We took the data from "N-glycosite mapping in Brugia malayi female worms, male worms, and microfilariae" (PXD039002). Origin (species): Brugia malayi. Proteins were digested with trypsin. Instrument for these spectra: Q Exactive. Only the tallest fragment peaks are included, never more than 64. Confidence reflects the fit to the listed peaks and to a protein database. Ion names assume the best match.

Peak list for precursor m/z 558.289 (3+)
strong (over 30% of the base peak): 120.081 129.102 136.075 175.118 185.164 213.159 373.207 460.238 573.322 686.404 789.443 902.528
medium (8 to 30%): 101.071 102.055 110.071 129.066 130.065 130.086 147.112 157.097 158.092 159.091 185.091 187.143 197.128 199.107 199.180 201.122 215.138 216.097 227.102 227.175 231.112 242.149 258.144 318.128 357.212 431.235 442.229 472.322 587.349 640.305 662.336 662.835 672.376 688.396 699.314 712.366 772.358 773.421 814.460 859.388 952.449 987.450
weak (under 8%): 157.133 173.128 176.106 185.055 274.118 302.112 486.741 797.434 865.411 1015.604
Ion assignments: 101.071 is Imm-Q | 102.055 is Imm-E | 129.102 is y1-H2O | 130.086 is y1-NH3 | 147.112 is y1 | 159.091 is Imm-W | 258.144 is y2-H2O | 357.212 is b3 | 373.207 is y3 | 442.229 is y4-H2O | 460.238 is y4 | 573.322 is y5 | 640.305 is b5-NH3 | 686.404 is y6 | 772.358 is b6 | 797.434 is y7-NH3 | 814.460 is y7 | 859.388 is b7 | 987.450 is b8
Suggested sequence: KLDWNDSQIISPEK, 0.99
Formula: C74H117N19O25
Calculated monoisotopic mass: 1671.8468 Da
Cleavages seen: 8 of 13
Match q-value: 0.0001
Probably mixed in: VLITTDLLAR [z=2] - 175.118 is y1 | 213.159 is b2 | 472.322 is y4 | 587.349 is y5 | 688.396 is y6 | 789.443 is y7 | 902.528 is y8 | 1015.604 is y9